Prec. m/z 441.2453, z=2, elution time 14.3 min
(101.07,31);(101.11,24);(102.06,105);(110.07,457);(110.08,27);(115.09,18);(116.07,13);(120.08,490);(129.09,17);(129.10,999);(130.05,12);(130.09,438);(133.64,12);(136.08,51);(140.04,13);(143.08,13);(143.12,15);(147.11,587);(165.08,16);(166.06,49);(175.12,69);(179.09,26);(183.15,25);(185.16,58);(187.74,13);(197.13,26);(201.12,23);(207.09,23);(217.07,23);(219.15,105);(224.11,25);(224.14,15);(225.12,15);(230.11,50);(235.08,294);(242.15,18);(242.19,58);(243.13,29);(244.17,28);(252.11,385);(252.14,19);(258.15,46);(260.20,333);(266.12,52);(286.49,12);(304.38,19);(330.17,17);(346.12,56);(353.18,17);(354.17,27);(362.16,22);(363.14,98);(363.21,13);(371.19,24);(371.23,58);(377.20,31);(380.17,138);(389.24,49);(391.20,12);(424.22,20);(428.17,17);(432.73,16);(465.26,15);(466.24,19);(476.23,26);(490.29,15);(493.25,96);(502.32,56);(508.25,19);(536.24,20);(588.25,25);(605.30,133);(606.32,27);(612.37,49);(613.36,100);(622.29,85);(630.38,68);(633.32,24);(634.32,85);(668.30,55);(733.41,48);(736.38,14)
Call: NHQIELK, very strong, 98%
PTMs: none
Error: -0.7 ppm
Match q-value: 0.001
Measured neutral mass: 880.476 Da
Residues whose order the peaks leave open: N1-H2
Annotated peaks:
- imm(Q), 101.07
- imm(K), 101.11
- imm(E), 102.06
- imm(H), 110.07
- y1-H2O+, 129.10
- y1-NH3+, 130.09
- y1+, 147.11
- a2+, 224.11
- b2-NH3+, 235.08
- int. QI, 242.15
- y2-H2O+, 242.19
- int. IE, 243.13
- b2+, 252.11
- y2+, 260.20
- int. HQ, 266.12
- b3-H2O+, 362.16
- b3-NH3+, 363.14
- y3-H2O+, 371.23
- b3+, 380.17
- y3+, 389.24
- prec-NH3++, 432.73
- a4+, 465.26
- b4-NH3+, 476.23
- b4+, 493.25
- y4+, 502.32
- int. HQIE, 508.25
- y5-H2O+, 612.37
- y5-NH3+, 613.36
- b5+, 622.29
- y5+, 630.38

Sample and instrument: Sampled organism(s): Prorocentrum donghaiense. Experimental condition: material: cells (field phytoplankton); setting: coastal sea, dinoflagellate bloom area; extract: tryptic peptides, high-pH reversed-phase fraction. enzyme=trypsin. MS/MS on Q Exactive HF, fragmentation by HCD.